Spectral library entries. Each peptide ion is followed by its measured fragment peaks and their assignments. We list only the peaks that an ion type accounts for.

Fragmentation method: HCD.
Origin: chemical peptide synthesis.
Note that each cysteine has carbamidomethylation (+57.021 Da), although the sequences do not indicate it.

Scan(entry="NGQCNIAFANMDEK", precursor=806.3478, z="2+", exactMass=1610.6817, mass=[101.0704, 129.1021, 130.0856, 144.0758, 147.1124, 172.0715, 186.0869, 258.1445, 275.0805, 276.1549, 282.1188, 283.1030, 289.0960, 300.1302, 373.1742, 388.1653, 391.1824, 404.1909, 443.1348, 459.2008, 460.1584, 522.2222, 557.1772, 574.2078, 619.2401, 636.2695, 669.2782, 670.2589, 687.2930, 690.2791, 707.3025, 711.8030, 720.8201, 741.3030, 758.3234, 797.8409, 854.3691, 888.3710, 908.3852, 925.4073, 959.4055, 1038.4893, 1135.4998, 1152.5364, 1295.5321, 1312.5645, 1423.5940], i=[5, 2, 2, 2, 4, 5, 2, 5, 5, 6, 2, 11, 2, 18, 2, 5, 10, 2, 4, 2, 8, 8, 6, 3, 2, 19, 2, 15, 10, 2, 37, 7, 2, 7, 4, 3, 48, 3, 3, 100, 2, 21, 3, 25, 6, 31, 2], ion=["immonium Q", "y_1-H2O", "y_1-NH3", "a_2", "y_1", "b_2", "int(GQ)", "y_2-H2O", "int(CN)", "y_2", "b_3-H2O", "b_3-NH3", "int(QC)", "b_3", "y_3-H2O", "int(CNI)", "y_3", "int(AFAN)", "b_4-NH3", "int(CNIA)", "b_4", "y_4", "b_5-NH3", "b_5", "y_5-NH3", "y_5", "b_6-H2O", "b_6-NH3", "b_6", "y_6-NH3", "y_6", "y_12-H2O 2+", "y_12 2+", "b_7-NH3", "b_7", "prec-NH3 2+", "y_7", "b_8-NH3", "y_8-NH3", "y_8", "b_9-NH3", "y_9", "y_10-NH3", "y_10", "y_11-NH3", "y_11", "y_12-NH3"])
Estimated confidence: very high

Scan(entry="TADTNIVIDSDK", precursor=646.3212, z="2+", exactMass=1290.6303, mass=[129.1021, 145.0969, 147.1125, 173.0917, 187.0709, 189.0865, 216.0974, 217.0814, 228.1332, 262.1390, 270.1073, 288.1182, 313.1139, 329.1817, 331.1243, 349.1708, 361.1717, 371.1540, 389.1656, 428.2521, 444.2074, 446.1869, 464.1976, 485.1976, 486.1811, 502.7650, 503.2083, 551.2738, 559.2715, 560.2791, 577.2814, 586.7933, 588.2982, 595.7982, 598.2828, 599.2654, 616.2922, 637.3159, 658.3397, 676.3495, 697.3496, 698.3363, 715.3602, 789.4335, 810.4316, 811.4217, 828.4438, 886.4572, 903.4764, 943.4704, 1004.5239, 1101.5403, 1119.5503, 1190.5876], i=[1, 53, 2, 57, 1, 2, 3, 6, 1, 3, 3, 26, 2, 2, 5, 13, 1, 4, 14, 2, 5, 1, 29, 8, 12, 2, 11, 10, 1, 3, 37, 4, 4, 3, 9, 11, 20, 29, 2, 97, 4, 5, 8, 33, 2, 2, 3, 1, 33, 1, 32, 8, 100, 7], ion=["y_1-H2O", "a_2", "y_1", "b_2", "int(AD)", "int(DT-CO)", "int(TN)", "int(DT)", "int(NI)", "y_2", "b_3-H2O", "b_3", "int(DTN-H2O)", "int(TNI)", "int(DTN)", "y_3", "a_4", "b_4-H2O", "b_4", "int(TNIV)", "int(DTNI)", "y_4-H2O", "y_4", "b_5-H2O", "b_5-NH3", "y_9 2+", "b_5", "y_10-H2O 2+", "y_5-H2O", "y_10 2+", "y_5", "y_11-H2O 2+", "a_6", "y_11 2+", "b_6-H2O", "b_6-NH3", "b_6", "prec-H2O 2+", "y_6-H2O", "y_6", "b_7-H2O", "b_7-NH3", "b_7", "y_7", "b_8-H2O", "b_8-NH3", "b_8", "y_8-NH3", "y_8", "b_9", "y_9", "y_10-H2O", "y_10", "y_11"])
Estimated confidence: very high